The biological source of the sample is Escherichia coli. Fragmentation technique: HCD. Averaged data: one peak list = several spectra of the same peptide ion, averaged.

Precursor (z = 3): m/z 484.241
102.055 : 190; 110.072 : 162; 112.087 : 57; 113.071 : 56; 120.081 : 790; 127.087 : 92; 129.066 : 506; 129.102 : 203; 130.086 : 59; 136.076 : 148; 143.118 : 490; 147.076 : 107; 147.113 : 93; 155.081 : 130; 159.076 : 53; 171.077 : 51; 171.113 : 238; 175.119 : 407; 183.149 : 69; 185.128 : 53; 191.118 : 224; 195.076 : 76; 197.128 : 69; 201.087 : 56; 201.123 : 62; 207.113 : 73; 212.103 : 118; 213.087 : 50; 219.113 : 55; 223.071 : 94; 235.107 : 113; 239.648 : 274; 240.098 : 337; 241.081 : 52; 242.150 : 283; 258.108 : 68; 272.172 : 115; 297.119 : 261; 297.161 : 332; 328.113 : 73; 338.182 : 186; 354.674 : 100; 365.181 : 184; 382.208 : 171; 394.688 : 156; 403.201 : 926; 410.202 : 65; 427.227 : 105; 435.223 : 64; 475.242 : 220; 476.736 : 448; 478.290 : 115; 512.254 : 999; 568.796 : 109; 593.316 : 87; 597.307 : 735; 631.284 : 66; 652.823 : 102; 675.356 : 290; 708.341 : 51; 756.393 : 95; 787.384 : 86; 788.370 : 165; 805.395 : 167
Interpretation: EQGIAFPN[Deamidated]DFRR [high]
Mods: deamidation on N8; Calculated monoisotopic mass: 1449.7001 Da; Cleavages seen: 9 of 11; From protein: Lysine--tRNA ligase (lysS, P0A8N3)
Peak annotations:
102.055	a1
112.087	imm. R-NH3
120.081	imm. F
143.118	internal GI-CO
171.113	internal GI
175.119	y1
185.128	internal IA
191.118	internal AF-CO
213.087	internal PN[Deamidated]
219.113	internal AF
239.648	y3++
240.098	b2-H2O
241.081	b2-NH3
242.150	internal GIA
258.108	b2
297.119	b3-H2O
297.161	y4++
328.113	internal PN[Deamidated]D
354.674	y5++
394.688	y6-NH3++
403.201	y6++
410.202	b4-H2O
476.736	y7++
478.290	y3
512.254	y8++
568.796	y9++
593.316	y4
597.307	y10++
631.284	internal PN[Deamidated]DFR
652.823	y11-NH3++
708.341	y5
787.384	y6-H2O
788.370	y6-NH3
805.395	y6